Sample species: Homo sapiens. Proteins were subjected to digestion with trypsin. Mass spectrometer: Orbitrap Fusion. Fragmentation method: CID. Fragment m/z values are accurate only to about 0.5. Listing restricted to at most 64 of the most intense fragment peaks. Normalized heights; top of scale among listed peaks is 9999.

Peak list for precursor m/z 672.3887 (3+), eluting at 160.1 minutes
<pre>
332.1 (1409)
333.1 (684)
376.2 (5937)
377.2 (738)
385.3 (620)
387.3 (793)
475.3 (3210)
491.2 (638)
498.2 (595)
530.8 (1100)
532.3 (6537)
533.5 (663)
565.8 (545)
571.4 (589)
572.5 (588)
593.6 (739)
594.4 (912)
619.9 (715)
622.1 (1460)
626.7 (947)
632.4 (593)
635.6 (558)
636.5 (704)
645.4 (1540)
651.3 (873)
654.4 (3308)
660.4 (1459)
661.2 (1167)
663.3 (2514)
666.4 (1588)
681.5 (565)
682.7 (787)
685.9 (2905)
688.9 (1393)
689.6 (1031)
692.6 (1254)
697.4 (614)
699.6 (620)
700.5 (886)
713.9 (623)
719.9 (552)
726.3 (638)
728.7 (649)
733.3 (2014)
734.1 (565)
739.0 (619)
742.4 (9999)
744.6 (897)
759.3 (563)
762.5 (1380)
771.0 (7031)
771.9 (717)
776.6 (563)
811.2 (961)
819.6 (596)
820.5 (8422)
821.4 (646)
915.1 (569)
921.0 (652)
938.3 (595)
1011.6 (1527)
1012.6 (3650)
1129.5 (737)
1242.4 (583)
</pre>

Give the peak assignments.
376.2 y_1
475.3 y_2
532.3 y_3
645.4 y_4
387.3 y_5++
385.3 b_4
498.2 b_5
1129.5 b_10
622.1 b_11++
742.4 b_13++
771.0 b_14++
820.5 b_15++
733.3 b_13-H2O++
685.9 y_10++ or b_12++
666.4 precursor-H2O+++
377.2 y_1 M+1
533.5 y_3 M+1

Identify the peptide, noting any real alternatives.
NNGVLFENQLLQIGVK(+229.16) (prob. 0.99)

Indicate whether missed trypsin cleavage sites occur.
There are none.

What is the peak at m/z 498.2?
mz=498.2; ion=b_5; description=the first 5 residues (NNGVL), charge 1+

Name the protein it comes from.
AP-2 complex subunit alpha-1 (AP2A1, O95782), residues 751 to 766.